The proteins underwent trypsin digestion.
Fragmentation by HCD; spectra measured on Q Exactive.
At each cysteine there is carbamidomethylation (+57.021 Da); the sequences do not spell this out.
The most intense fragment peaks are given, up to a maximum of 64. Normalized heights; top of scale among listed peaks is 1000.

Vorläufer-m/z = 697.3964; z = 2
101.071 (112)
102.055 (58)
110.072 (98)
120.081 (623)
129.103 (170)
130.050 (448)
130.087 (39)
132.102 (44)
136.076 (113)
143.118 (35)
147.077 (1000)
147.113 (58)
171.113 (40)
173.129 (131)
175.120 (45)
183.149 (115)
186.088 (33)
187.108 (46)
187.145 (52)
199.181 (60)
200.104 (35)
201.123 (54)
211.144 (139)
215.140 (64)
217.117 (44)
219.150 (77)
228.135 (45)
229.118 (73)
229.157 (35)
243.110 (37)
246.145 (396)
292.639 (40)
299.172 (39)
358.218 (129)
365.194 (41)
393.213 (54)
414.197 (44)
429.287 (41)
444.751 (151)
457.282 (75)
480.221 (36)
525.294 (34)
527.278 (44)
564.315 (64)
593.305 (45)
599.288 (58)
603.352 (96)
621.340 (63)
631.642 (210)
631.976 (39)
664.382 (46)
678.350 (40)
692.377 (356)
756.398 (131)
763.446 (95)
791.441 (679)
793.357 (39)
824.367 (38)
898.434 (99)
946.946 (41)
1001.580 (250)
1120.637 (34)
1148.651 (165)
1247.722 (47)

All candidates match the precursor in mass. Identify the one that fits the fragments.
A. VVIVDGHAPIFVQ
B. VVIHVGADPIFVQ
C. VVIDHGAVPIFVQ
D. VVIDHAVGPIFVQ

The answer is C. The number of matched b and y ions is 9 for A, 9 for B, 12 for C and 10 for D.

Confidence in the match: 99%
Peak assignments: y1 at 147.077; y2 at 246.145; y3 at 393.213; y5 at 603.352; b5 at 564.315; b6 at 621.340; b7 at 692.377; b8 at 791.441; b9++ at 444.751; b10 at 1001.580; b11 at 1148.651; b12 at 1247.722; y1-NH3 at 130.050; y2-H2O at 228.135; y2-NH3 at 229.118; a7 at 664.382; a8 at 763.446; internal AV-CO at 143.118; internal AV at 171.113; internal PI-CO at 183.149; internal PI at 211.144; internal HGAV at 365.194; internal VPIF at 457.282; imm. Q at 101.071; imm. H at 110.072; imm. F at 120.081